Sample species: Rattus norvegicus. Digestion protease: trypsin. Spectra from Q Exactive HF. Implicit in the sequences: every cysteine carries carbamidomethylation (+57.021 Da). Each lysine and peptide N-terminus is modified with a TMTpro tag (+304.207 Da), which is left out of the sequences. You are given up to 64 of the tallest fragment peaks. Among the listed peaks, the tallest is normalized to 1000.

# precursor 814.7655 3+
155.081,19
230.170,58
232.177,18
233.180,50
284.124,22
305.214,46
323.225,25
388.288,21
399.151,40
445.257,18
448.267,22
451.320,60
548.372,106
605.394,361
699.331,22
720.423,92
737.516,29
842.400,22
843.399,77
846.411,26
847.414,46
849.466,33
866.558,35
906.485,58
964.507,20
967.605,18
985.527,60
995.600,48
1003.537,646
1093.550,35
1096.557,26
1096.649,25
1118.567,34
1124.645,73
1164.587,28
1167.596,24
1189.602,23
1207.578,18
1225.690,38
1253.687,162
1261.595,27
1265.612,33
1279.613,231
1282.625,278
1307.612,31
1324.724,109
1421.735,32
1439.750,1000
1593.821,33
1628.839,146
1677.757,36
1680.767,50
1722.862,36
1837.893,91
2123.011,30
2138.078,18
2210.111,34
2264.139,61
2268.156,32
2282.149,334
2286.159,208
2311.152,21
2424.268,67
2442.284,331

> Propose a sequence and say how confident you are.
KEEEEADPGEDGPK, 0.99

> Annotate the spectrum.
y1 at 451.320, y2 at 548.372, y3 at 605.394, y4 at 720.423, y5 at 849.466, y6 at 906.485, y7 at 1003.537, y8 at 1118.567, y9 at 1189.602, b1 at 737.516, b2 at 866.558, b3 at 995.600, b4 at 1124.645, b5 at 1253.687, b6 at 1324.724, b7 at 1439.750, b9 at 1593.821, b10 at 1722.862, b11 at 1837.893, y7-H2O at 985.527, b7-H2O at 1421.735, a3 at 967.605, a4 at 1096.649, a5 at 1225.690, p at 2442.284, PG internal at 155.081, ADP internal at 284.124, DPGE internal at 399.151, cleaved tag at 305.214